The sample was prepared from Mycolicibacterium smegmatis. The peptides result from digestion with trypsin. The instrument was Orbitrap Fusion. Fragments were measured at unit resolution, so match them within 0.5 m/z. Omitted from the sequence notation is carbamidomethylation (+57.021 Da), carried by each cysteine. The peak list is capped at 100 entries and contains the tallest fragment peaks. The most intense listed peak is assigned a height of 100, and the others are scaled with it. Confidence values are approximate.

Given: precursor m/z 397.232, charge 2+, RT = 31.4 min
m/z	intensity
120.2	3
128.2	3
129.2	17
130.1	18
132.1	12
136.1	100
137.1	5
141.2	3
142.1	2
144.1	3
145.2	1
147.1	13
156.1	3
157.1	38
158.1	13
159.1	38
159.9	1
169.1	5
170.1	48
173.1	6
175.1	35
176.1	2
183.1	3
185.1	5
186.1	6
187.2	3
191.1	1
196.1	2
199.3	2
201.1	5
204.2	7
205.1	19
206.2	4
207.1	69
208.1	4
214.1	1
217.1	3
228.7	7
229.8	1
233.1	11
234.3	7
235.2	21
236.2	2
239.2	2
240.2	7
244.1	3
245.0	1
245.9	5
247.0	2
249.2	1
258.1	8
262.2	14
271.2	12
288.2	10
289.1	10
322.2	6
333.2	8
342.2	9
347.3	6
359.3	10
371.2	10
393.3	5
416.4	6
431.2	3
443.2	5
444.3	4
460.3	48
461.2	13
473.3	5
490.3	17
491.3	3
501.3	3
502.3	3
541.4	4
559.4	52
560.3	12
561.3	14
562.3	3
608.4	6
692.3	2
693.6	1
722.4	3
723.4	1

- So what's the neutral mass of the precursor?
  In daltons, 792.449, from (m/z − 1.00728) × 2.

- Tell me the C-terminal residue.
  Arginine, written R.

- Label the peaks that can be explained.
  y1 +R: 175.1
y2 +L: 288.2
y3 +A: 359.3
y4 +T: 460.3
y5 +V: 559.4
y6 +Y: 722.4
b2 +AY: 235.2
y1-H2O: 157.1
y3-NH3: 342.2
y4-NH3: 443.2
y5-H2O: 541.4
b2-H2O: 217.1
a2: 207.1
y2-NH3 or y5-H2O^2: 271.2
imm. Y: 136.1
y4 M+1: 461.2
y5 M+1: 560.3
y6 M+1: 723.4

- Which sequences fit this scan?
  AYVTALR, probability 0.99

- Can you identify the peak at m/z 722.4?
  Peak m/z 722.4 -> y6: the last 6 residues (YVTALR), charge 1+.

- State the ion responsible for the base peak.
  Peak at m/z 136.1, assigned imm. Y: the immonium ion of tyrosine.

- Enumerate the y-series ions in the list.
  y1, y2, y3, y4, y5 and y6.